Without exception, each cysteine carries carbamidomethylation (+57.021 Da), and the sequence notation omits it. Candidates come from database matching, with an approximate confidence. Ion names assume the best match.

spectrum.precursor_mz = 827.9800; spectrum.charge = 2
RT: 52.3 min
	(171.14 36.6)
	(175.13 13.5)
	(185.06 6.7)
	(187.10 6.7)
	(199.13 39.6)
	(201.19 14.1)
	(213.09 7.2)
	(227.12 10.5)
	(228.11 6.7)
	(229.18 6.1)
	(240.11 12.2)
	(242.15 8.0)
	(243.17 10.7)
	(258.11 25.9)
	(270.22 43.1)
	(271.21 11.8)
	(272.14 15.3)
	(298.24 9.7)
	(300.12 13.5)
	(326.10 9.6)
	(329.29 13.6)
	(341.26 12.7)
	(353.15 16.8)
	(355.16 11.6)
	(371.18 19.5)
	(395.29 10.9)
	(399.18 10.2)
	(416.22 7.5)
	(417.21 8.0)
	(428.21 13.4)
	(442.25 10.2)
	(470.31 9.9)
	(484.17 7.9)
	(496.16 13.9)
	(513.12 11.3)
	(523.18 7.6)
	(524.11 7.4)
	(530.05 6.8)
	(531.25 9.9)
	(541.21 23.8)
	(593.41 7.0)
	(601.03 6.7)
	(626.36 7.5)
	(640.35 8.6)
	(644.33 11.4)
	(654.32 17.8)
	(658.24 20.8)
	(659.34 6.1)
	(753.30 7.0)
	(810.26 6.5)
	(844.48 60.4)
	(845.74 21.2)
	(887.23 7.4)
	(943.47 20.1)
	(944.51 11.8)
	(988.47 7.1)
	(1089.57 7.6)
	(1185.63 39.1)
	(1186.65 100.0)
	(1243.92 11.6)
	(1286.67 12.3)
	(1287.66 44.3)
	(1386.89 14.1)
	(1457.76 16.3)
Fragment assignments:
175.13 y1 +R
531.25 y4 +GWL
644.33 y5 +L
1185.63 y10
593.41 y10²⁺
1286.67 y11 +T
199.13 b2 +VV
270.22 b3 +A
470.31 b5 +VT
626.36 y5-H2O
171.14 a2
242.15 a3
341.26 a4
442.25 a5
Match: VVAVTPTTLELGWLR (probable)
Modified residues: none; Formula: C77H127N19O21; Calculated monoisotopic mass: 1653.9454 Da; Precursor mass error: +0.0 ppm; Matched intensity: 26%; Cleavages seen: 7 of 14; Measured neutral mass: 1653.945 Da

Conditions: The origin of the sample is Homo sapiens. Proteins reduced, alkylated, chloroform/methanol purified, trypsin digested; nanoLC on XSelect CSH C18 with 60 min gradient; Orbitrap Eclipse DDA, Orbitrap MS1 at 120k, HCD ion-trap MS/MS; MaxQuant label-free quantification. Sample conditions: clinical group: normal; extract: chloroform/methanol precipitated protein, tryptic digest. The enzyme used for digestion was trypsin. These spectra were measured on Orbitrap Eclipse. Fragments were measured at unit resolution, so match them within 0.5 m/z.